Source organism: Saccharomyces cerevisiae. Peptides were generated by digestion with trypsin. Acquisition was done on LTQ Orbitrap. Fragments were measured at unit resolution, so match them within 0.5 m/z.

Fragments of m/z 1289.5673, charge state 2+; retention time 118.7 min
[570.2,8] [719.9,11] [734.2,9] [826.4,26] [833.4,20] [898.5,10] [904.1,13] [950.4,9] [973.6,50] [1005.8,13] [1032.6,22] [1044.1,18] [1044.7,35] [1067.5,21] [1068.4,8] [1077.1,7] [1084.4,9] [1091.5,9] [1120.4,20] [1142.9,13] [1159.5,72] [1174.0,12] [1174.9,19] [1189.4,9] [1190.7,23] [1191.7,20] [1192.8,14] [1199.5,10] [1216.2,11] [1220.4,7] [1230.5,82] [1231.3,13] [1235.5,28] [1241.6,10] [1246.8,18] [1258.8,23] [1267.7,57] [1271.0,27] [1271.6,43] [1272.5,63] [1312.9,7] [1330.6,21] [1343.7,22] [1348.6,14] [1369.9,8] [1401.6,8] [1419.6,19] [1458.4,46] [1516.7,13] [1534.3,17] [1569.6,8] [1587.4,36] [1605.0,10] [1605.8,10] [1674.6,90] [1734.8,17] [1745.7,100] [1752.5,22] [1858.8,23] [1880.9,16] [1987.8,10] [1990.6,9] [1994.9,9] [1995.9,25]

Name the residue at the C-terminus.
It is lysine (K).

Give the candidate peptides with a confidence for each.
FQDAEEIASEDIADAFQQMYEK
Chance of being right: 0.99

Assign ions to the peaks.
570.2 [y4+], 826.4 [y6+], 833.4 [b7+], 973.6 [y7+], 1044.7 [y8+], 1120.4 [b10+], 1159.5 [y9+], 1216.2 [y21++], 1230.5 [y10+], 1231.3 [y10+ isotope], 1235.5 [b11+], 1330.6 [b12-H2O+], 1343.7 [y11+], 1348.6 [b12+], 1401.6 [b13-H2O+], 1419.6 [b13+], 1458.4 [y12+], 1516.7 [b14-H2O+], 1569.6 [y13-H2O+], 1587.4 [y13+], 1674.6 [y14+], 1734.8 [b16-H2O+], 1745.7 [y15+], 1858.8 [y16+], 1880.9 [b17+], 1987.8 [y17+]

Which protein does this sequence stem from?
GPI-anchor transamidase (GPI8, P49018), residues 165 to 186.

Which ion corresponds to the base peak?
m/z: 1745.7 | Ion: y15+ | Description: the last 15 residues (ASEDIADAFQQMYEK), charge 1+

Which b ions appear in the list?
b7, b10, b11, b12, b13 and b17.